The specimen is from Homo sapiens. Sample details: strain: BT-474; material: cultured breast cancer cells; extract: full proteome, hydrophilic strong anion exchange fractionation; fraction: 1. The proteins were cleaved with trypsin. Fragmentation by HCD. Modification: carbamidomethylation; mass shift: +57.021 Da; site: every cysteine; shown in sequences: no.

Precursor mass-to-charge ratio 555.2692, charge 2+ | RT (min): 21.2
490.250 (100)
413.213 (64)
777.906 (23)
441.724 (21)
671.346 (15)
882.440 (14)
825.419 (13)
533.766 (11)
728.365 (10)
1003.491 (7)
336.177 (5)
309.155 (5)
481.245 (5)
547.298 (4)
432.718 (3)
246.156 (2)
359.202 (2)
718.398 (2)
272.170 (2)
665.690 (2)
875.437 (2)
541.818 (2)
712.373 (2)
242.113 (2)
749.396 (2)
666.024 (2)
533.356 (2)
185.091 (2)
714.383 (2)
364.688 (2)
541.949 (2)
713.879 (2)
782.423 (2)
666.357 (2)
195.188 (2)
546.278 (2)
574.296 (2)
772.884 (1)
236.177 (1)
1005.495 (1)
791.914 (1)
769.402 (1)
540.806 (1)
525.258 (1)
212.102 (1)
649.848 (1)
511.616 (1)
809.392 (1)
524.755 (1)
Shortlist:
#1 (carb)-SPGPGPSQSPR (confidence 99%)
Monoisotopic mass: 1108.5261 Da | Mass error: -2.1 ppm | Observed mass: 1108.524 Da
Assigned peaks:
internal PS: 185.091
internal GPG: 212.102
internal GPS: 242.113
y2: 272.170
internal PGPG: 309.155
y6++: 336.177
y3: 359.202
y7++: 364.688
y8++: 413.213
y9-H2O++: 432.718
y9++: 441.724
y10-H2O++: 481.245
y10++: 490.250
y5: 574.296
y6: 671.346
y7: 728.365
y8: 825.419
y9: 882.440